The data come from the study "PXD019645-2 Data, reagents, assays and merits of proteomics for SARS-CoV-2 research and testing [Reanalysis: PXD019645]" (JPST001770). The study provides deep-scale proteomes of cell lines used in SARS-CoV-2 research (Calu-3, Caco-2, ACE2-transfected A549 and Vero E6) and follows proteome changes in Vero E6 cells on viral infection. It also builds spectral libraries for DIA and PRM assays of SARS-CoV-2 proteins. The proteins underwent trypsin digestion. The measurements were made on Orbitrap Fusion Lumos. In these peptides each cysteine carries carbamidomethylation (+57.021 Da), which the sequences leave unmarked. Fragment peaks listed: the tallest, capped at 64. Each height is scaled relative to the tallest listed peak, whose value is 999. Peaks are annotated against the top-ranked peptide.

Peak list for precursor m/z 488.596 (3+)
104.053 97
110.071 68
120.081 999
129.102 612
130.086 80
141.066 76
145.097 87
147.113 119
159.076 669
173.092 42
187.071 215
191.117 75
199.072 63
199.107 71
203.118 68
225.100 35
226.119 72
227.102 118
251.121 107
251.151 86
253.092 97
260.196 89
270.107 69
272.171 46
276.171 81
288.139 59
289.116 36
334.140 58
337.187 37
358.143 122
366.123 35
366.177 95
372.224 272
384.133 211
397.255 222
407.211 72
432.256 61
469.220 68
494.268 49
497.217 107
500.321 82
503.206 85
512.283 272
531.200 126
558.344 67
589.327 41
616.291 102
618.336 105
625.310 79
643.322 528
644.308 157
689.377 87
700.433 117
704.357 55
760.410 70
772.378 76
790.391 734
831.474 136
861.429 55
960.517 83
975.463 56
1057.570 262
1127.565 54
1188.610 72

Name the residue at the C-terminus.
That is lysine (K).

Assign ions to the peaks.
120.081 is Imm-F; 129.102 is y1-H2O; 372.224 is y3; 1057.570 is y9; 831.474 is y7; 358.143 is int. MPE; 147.113 is y1; 700.433 is y6; 104.053 is Imm-M; 960.517 is y8; 500.321 is y4; 276.171 is b2; 130.086 is y1-NH3; 1188.610 is y10; 407.211 is b3

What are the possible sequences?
{"FKMPEMSIKPQK": "99%"}

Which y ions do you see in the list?
y1, y3, y4, y6, y7, y8, y9 and y10.

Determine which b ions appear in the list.
b2 and b3.

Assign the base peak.
m/z 120.081 is labelled Imm-F, which refers to the immonium ion of phenylalanine.